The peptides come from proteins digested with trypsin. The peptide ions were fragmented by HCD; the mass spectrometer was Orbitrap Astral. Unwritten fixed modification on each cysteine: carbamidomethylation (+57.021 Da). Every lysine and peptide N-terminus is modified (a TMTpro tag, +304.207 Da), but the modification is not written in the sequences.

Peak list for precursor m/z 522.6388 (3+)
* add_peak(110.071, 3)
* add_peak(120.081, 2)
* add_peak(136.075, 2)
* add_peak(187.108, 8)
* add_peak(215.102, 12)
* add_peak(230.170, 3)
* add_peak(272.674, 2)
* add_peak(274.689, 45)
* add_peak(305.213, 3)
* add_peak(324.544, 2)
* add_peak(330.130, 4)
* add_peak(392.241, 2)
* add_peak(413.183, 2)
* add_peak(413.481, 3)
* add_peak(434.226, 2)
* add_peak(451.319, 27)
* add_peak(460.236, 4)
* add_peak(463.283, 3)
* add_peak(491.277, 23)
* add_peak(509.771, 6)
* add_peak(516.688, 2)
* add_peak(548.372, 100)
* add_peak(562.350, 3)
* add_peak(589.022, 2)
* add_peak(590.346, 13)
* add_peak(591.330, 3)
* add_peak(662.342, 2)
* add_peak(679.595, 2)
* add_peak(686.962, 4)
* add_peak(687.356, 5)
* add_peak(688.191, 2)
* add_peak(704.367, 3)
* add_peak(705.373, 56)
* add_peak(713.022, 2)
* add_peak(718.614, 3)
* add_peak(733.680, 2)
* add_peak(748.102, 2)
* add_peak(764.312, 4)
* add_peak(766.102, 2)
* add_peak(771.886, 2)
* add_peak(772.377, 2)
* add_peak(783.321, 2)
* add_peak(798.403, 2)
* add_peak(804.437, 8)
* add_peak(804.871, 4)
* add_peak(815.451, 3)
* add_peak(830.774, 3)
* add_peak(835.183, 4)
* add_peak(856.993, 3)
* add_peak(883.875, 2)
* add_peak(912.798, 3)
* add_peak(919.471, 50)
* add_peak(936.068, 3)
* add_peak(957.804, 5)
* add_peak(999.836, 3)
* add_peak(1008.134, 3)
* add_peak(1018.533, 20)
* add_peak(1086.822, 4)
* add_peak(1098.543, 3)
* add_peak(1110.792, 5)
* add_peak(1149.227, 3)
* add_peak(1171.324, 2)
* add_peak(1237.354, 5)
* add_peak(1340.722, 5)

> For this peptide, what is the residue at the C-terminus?
The residue is lysine (K).

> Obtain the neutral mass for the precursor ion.
The calculation (m/z − 1.00728) × 3 returns 1564.895 Da.

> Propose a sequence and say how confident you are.
GEVDVDVPK [99%]

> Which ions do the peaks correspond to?
VD-28 internal: 187.108
VD internal: 215.102
y2(2+): 274.689
tag ion: 305.213
DVD internal: 330.130
y1: 451.319
a2: 463.283
b2: 491.277
y2: 548.372
a3: 562.350
b3: 590.346
b4-18: 687.356
b4: 705.373
b5: 804.437
b6: 919.471
b7: 1018.533